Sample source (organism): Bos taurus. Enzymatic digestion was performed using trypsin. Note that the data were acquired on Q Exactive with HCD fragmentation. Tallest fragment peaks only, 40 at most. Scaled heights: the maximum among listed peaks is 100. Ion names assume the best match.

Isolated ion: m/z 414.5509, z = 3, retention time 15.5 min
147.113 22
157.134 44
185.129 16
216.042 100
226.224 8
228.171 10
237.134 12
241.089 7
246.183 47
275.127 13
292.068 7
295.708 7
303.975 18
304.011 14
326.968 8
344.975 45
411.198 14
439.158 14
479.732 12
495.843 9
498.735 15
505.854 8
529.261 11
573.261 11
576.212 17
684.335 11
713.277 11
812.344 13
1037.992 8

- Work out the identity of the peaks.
  y1 +K 147.11; y2 +V 246.18; y6 684.34; y7(2+) +H 411.20; y8(2+) +H 479.73; y9(2+) +V 529.26; b2 +AL 185.13; b9(2+) 498.74; y2-18 228.17; a2 157.13; internal HDAD 439.16

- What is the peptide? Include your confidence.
  ALVHHHDADVK (0.99)